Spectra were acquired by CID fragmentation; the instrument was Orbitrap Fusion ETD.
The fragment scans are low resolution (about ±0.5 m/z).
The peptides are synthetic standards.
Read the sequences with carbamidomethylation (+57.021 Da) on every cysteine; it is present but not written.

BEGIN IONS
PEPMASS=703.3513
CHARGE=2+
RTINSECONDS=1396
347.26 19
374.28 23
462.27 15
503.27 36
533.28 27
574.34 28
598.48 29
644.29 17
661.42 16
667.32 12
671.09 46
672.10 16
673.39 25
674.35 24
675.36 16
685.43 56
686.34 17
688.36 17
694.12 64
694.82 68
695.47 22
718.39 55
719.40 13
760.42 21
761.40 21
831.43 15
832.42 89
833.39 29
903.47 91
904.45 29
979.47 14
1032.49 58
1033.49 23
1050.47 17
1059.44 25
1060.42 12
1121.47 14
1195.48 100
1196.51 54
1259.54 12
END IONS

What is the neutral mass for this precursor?
That works out to 1404.688 Da: (m/z − 1.00728) × 2.

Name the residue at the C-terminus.
Lysine [K].

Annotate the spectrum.
y3 347.26
y4 462.27
y5 533.28
y6 661.42
y7 718.39
y8 832.42
y9 903.47
y10 1032.49
y11 1195.48
y11^2+ 598.48
b3 374.28
b4 503.27
b5 574.34
b6 688.36
b10 1059.44
b12 1259.54
y6-NH3 644.29
p-H2O^2+ 694.82
y7 M+1 719.40
y8 M+1 833.39
y9 M+1 904.45
y10 M+1 1033.49
b10 M+1 1060.42
y11 M+1 1196.51

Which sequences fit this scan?
#1 PLYEANGQADTVK: near certain